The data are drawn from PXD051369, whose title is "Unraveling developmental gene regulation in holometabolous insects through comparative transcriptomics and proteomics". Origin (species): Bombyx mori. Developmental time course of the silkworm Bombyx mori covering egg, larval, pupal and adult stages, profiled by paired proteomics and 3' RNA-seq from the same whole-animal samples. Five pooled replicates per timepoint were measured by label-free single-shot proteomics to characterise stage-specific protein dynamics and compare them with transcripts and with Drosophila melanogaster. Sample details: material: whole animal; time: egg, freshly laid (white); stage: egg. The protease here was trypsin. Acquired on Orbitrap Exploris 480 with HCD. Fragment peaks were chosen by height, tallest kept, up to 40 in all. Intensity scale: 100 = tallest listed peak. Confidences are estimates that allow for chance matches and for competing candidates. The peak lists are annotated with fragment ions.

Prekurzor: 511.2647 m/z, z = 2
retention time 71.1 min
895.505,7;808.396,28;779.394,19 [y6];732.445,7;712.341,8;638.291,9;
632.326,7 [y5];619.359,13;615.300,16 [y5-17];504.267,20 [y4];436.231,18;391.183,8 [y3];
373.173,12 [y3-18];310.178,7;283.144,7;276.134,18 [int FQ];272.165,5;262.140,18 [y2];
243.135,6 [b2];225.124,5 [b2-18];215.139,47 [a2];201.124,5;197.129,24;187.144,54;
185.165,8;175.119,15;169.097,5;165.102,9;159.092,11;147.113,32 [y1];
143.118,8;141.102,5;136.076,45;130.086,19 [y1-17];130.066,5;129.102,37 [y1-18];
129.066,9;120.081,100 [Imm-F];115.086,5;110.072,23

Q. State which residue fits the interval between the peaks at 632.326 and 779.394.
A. Here the gap is 147.068, a match for phenylalanine (F) with its residue mass of 147.068.

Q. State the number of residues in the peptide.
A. Number of residues: 8.

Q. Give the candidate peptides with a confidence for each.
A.
1) EIFQLEDK (99%)

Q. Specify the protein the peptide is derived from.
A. Ornithine aminotransferase (101738901, A0A8R2ASW3), residues 10 to 17.

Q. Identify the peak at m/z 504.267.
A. For m/z 504.267, the assignment is y4: the last 4 residues (LEDK), charge 1+.